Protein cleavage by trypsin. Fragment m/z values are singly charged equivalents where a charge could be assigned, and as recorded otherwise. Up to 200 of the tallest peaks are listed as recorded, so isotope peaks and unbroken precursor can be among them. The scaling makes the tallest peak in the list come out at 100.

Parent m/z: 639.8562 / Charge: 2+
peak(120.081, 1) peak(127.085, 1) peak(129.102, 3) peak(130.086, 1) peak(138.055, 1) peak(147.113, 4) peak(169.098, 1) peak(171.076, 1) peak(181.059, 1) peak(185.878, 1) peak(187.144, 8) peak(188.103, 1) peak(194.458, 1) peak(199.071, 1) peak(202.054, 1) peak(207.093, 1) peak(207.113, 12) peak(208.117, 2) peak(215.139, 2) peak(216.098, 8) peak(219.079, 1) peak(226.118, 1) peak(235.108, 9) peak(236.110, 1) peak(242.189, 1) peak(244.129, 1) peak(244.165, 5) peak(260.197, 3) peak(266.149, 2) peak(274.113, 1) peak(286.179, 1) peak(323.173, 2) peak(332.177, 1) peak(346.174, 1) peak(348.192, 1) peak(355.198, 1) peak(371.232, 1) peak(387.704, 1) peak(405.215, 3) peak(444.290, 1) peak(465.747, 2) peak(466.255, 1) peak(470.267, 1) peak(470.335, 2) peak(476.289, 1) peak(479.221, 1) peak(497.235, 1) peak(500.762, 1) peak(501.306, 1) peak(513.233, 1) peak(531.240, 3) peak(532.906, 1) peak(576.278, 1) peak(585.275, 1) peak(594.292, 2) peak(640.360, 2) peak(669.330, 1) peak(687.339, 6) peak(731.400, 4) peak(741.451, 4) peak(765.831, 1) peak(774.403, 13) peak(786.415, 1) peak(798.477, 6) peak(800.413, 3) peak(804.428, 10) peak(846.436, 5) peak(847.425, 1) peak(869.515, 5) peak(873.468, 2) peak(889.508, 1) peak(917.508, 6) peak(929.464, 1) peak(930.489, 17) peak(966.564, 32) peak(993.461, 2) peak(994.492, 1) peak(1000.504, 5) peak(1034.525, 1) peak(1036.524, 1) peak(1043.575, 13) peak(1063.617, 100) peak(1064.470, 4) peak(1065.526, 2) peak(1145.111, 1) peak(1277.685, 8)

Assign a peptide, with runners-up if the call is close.
TNPPAGPSSPILK [99%]

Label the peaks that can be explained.
147.113 y1+, 260.197 y2+, 470.335 y4+, 741.451 y7+, 371.232 y7++, 798.477 y8+, 869.515 y9+, 966.564 y10+, 1063.617 y11+, 216.098 b2+, 129.102 y1-H2O+, 130.086 y1-NH3+, 242.189 y2-H2O+, 199.071 b2-NH3+, 188.103 a2+, 169.098 int PA, 226.118 int PAG, 266.149 int PPA, 323.173 int PPAG, 497.235 int PAGPSS

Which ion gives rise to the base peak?
The peak at m/z 1063.617 is y11+: the last 11 residues (PPAGPSSPILK), charge 1+.

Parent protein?
AT-rich interactive domain-containing protein 2 isoform X1 (LOC113499900, A0A7E5W7T4, Trichoplusia ni), residues 668 to 680.

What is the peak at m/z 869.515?
m/z 869.515 is due to y9+, that is, the last 9 residues (AGPSSPILK), charge 1+.

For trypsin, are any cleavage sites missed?
None were missed.